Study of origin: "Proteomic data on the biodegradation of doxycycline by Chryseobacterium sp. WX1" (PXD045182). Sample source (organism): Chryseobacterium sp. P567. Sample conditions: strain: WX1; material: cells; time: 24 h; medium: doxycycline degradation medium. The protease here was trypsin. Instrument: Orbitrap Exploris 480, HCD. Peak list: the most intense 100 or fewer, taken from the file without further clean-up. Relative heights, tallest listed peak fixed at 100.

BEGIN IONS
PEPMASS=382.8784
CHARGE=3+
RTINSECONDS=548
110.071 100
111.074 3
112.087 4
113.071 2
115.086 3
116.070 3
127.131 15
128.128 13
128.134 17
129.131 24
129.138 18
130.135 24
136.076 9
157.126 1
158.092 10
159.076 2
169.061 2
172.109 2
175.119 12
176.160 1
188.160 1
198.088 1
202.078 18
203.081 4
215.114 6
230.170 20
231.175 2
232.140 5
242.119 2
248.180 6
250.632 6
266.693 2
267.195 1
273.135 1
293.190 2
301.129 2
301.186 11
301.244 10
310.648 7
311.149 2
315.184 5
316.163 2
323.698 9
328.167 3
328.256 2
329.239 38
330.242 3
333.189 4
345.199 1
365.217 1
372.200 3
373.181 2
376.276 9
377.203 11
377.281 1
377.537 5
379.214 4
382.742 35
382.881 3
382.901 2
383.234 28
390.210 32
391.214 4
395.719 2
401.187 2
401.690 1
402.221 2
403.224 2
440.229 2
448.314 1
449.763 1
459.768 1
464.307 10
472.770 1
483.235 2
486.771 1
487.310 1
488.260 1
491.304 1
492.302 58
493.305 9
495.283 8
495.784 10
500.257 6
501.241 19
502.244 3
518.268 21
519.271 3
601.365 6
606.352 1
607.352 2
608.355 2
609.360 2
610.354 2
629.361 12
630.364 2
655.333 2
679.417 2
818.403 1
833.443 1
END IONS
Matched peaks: 110.071 is H immonium, 111.074 is H immonium isotope, 112.087 is R-NH3 immonium, 127.131 is tag reporter, 128.128 is tag reporter, 128.134 is tag reporter, 129.131 is tag reporter, 129.138 is tag reporter, 130.135 is tag reporter, 136.076 is Y immonium, 158.092 is y1-NH3, 159.076 is internal GT, 175.119 is y1, 215.114 is y2-NH3, 230.170 is cleaved tag, 231.175 is cleaved tag isotope, 232.140 is y2, 250.632 is y5-H2O^2, 273.135 is internal YH-CO, 301.129 is internal YH, 301.244 is a1, 315.184 is b3^2, 316.163 is y3-NH3, 328.167 is y6^2, 329.239 is b1, 330.242 is b1 isotope, 333.189 is y3, 372.200 is y4-H2O, 373.181 is y4-NH3, 377.203 is p-NH3^3, 377.537 is p-NH3^3 isotope, 379.214 is b4^2, 382.881 is p^3, 390.210 is y4, 391.214 is y4 isotope, 401.187 is y7-NH3^2, 401.690 is y7-NH3^2 isotope, 464.307 is a2, 492.302 is b2, 493.305 is b2 isotope, 500.257 is y5-H2O, 501.241 is y5-NH3, 502.244 is y5-NH3 isotope, 518.268 is y5, 519.271 is y5 isotope, 601.365 is a3, 629.361 is b3, 630.364 is b3 isotope, 655.333 is y6
Sequence: (tmt)-VYHQGTGR
How sure: very strong
Competing matches: none close
Precursor error: -0.9 ppm; Intensity explained: 73%; Bond coverage: 7 of 7; Measured neutral mass: 1145.613 Da; Order not fixed by the main ion series: none